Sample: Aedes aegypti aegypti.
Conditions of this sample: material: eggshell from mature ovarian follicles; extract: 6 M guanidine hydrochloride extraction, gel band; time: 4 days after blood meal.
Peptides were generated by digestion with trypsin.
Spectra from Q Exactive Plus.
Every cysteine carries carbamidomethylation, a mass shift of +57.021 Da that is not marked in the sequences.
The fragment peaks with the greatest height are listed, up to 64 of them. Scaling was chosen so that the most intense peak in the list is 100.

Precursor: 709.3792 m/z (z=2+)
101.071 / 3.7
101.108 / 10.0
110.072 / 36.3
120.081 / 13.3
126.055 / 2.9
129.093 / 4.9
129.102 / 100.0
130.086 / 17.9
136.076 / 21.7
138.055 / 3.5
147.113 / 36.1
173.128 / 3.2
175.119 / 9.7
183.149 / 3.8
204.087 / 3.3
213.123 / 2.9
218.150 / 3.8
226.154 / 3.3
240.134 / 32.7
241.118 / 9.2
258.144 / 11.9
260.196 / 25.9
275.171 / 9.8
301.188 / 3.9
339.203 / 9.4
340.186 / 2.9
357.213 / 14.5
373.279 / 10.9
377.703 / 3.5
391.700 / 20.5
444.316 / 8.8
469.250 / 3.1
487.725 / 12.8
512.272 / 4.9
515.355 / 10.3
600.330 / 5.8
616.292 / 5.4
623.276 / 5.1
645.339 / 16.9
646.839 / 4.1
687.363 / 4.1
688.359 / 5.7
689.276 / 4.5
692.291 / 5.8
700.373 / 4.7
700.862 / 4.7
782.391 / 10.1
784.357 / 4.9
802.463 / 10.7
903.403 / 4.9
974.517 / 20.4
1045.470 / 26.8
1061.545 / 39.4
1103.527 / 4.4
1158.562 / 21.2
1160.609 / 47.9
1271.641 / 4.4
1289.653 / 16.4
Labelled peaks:
| m/z | ion |
|---|---|
| 147.11 | y1 |
| 260.20 | y2 |
| 373.28 | y3 |
| 444.32 | y4 |
| 515.36 | y5 |
| 802.46 | y8 |
| 974.52 | y10 |
| 1061.55 | y11 |
| 1160.61 | y12 |
| 1289.65 | y13 |
| 645.34 | y13++ |
| 258.14 | b2 |
| 357.21 | b3 |
| 616.29 | b6 |
| 903.40 | b9 |
| 487.73 | b10++ |
| 1045.47 | b11 |
| 1158.56 | b12 |
| 1271.64 | b13 |
| 129.10 | y1-H2O |
| 130.09 | y1-NH3 |
| 240.13 | b2-H2O |
| 241.12 | b2-NH3 |
| 339.20 | b3-H2O |
| 340.19 | b3-NH3 |
| 101.11 | a1 |
| 700.37 | parent-H2O++ |
| 700.86 | parent-NH3++ |
Call: KEVSGDASEAALLK, near certain, 99%
Mods: none
Calculated monoisotopic mass: 1416.7460 Da
Explained intensity: 71%
Observed mass: 1416.744 Da